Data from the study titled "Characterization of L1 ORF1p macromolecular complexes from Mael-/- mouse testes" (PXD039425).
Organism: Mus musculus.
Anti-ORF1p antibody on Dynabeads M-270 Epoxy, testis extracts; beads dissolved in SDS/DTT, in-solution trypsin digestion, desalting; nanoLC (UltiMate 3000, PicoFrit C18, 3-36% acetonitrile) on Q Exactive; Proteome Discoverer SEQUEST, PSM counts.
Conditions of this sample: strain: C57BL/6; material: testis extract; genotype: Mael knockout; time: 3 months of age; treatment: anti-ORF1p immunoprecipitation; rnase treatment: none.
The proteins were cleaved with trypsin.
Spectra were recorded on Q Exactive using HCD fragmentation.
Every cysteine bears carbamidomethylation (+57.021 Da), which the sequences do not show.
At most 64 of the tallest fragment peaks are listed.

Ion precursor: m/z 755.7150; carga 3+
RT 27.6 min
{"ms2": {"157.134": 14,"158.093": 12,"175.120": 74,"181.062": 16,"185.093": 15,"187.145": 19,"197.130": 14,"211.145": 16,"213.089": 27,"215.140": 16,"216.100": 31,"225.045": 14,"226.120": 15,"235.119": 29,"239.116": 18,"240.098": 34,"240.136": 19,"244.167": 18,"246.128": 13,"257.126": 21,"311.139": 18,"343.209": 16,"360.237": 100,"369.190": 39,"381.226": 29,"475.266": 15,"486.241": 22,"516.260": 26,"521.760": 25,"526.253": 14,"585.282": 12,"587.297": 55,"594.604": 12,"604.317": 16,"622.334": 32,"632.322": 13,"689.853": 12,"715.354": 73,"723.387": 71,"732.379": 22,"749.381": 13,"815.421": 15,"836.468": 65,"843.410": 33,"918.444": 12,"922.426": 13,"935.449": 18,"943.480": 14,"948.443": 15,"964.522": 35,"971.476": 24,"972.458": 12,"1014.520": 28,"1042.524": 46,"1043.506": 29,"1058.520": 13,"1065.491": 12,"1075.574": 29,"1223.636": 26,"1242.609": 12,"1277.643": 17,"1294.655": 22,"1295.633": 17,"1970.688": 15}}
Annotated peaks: {"y3": 360.237, "y1": 175.120, "b6": 715.354, "y6": 723.387, "y7": 836.468, "b5": 587.297, "b3": 369.190, "y8": 964.522, "b7": 843.410, "y5": 622.334, "int. PD": 213.089, "y10": 1223.636, "b4": 516.260, "b9 2+": 521.760, "b8": 971.476, "y11": 1294.655, "b8 2+": 486.241, "int. QQ": 257.126, "int. LT-CO": 187.145, "y11-NH3": 1277.643, "int. LT": 215.140, "y3-NH3": 343.209, "a7": 815.421, "y4": 475.266, "int. PD-CO": 185.093, "int. LT-H2O": 197.130, "a8": 943.480, "y1-NH3": 158.093}
Shortlist:
- RPDFAQQQAMQQLTFDGKR, 99%
Chemical formula: C97H153N31O30S
Calculated monoisotopic mass: 2264.1120 Da
Error: +4.9 ppm
Backbone bonds with an ion: 14 of 18
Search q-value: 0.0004
Order taken from the database: R1-D3, M10-Q11, G17-K18